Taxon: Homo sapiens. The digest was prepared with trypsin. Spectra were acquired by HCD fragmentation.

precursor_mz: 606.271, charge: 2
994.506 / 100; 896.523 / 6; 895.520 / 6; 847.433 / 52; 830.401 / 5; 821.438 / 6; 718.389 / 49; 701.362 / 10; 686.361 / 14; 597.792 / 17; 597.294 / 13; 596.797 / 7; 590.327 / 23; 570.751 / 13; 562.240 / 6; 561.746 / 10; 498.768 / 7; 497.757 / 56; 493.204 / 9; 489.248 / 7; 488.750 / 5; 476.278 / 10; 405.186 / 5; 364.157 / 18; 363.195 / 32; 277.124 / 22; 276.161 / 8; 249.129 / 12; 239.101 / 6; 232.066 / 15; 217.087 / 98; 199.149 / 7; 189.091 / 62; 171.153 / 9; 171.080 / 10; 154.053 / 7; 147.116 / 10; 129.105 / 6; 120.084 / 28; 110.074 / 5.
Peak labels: y4 = 476.278, b3 +SEF = 364.157, y7-18 = 830.401, immonium F = 120.084
Call: SEFEQN(+0.98)LSEK
Confidence: 0.35
Lower-ranked matches: SEFEQ(+0.98)NLSEK, 0.25; something else, 0.40
Positional isomers that this scan does not fully resolve.
Neutral mass: 1210.527 Da